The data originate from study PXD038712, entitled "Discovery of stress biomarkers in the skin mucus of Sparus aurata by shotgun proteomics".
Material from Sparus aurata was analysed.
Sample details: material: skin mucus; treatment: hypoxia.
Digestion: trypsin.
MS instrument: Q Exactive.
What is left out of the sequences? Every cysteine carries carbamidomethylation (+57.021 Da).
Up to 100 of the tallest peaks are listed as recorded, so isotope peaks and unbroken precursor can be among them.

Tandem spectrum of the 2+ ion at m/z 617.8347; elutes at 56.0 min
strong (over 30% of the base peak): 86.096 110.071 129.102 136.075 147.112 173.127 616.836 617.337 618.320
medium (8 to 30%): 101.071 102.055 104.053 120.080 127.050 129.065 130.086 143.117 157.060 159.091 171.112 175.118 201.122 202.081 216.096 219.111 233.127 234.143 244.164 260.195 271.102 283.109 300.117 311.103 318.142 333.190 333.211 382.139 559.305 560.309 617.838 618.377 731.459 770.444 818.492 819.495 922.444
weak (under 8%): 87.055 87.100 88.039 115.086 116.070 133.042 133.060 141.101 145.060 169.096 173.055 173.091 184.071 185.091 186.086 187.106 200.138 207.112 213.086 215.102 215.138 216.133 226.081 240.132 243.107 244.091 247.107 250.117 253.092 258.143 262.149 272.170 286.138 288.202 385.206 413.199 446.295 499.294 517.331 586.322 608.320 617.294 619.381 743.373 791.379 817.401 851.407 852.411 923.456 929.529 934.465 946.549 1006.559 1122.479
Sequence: GGSSQSITALVSK (near certain, 99%)
Modifications: none
Calculated monoisotopic mass: 1233.6565 Da
Bonds covered: 9 of 12
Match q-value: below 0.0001
Protein match: Complement component C8 beta chain (C8B, A0A671W8S1)
Location: 425-437
Protein's organism: Sparus aurata
Residues whose order the peaks leave open: G1-S3, I7-T8
What each peak is:
147.112  y1 +K
234.143  y2 +S
333.211  y3 +V
446.295  y4 +L
517.331  y5 +A
731.459  y7 +IT
818.492  y8 +S
946.549  y9 +Q
202.081  b3 +GGS
129.102  y1-H2O
130.086  y1-NH3
216.133  y2-H2O
929.529  y9-NH3
184.071  b3-H2O
271.102  b4-H2O
87.055  a2
86.096  immonium L/I
101.071  immonium Q
87.100  immonium L/I isotope
819.495  y8 isotope
Apparently also in the isolation window: M(+15.99)YAYEPSDIK (2+), giving y2 260.195, b2 311.103, b3 382.139, y5 559.305, y7 851.407, y8 922.444